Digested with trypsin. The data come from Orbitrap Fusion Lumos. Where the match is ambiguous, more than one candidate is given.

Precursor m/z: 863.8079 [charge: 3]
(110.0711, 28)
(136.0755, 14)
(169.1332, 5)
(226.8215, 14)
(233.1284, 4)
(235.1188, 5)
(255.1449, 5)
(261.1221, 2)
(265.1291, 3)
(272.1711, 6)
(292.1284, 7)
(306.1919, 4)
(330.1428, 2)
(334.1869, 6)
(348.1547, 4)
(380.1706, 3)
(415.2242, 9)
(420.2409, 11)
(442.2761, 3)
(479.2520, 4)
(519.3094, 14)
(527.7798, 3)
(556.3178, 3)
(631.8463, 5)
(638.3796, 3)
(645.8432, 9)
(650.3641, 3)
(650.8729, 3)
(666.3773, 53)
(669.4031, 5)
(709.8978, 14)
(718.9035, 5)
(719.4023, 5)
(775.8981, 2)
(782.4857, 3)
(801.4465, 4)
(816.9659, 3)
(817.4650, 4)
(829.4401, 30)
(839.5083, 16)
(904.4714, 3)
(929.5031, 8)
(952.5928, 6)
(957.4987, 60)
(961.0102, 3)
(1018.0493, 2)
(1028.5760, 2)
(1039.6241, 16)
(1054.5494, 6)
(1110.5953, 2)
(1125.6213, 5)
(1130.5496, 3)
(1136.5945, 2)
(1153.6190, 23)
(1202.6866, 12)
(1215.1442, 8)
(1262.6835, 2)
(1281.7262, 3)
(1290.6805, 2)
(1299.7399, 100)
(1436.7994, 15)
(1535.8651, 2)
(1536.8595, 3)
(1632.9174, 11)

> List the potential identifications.
(+304.21)-DVFYQPVHPYSIGLLNAVPR
Confidence in the match: secure

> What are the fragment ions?
imm(H) (110.0711) | imm(Y) (136.0755) | int PY-CO (233.1284) | int HP (235.1188) | y2-NH3 (255.1449) | int PY (261.1221) | y2 (272.1711) | int YQ (292.1284) | int PYS-H2O (330.1428) | int PVH (334.1869) | int PYS (348.1547) | b1 (420.2409) | y4 (442.2761) | b2 (519.3094) | y5 (556.3178) | a3 (638.3796) | b8++ (645.8432) | b3 (666.3773) | y6 (669.4031) | y13-H2O++ (709.8978) | y13++ (718.9035) | y13++ M+1 (719.4023) | b10++ (775.8981) | y7 (782.4857) | a4 (801.4465) | y15++ (816.9659) | y15++ M+1 (817.4650) | b4 (829.4401) | y8 (839.5083) | b13++ (904.4714) | a5 (929.5031) | y9 (952.5928) | b5 (957.4987) | b14++ (961.0102) | y10 (1039.6241) | b6 (1054.5494) | a7 (1125.6213) | b7-NH3 (1136.5945) | b7 (1153.6190) | y11 (1202.6866) | a8 (1262.6835) | y12-H2O (1281.7262) | b8 (1290.6805) | y12 (1299.7399) | y13 (1436.7994) | y14 (1535.8651) | y14 M+1 (1536.8595) | y15 (1632.9174)

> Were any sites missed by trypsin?
No.

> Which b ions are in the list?
b1, b2, b3, b4, b5, b6, b7, b8, b10, b13 and b14.

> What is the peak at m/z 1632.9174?
The peak at m/z 1632.9174 is y15: the last 15 residues (PVHPYSIGLLNAVPR), charge 1+.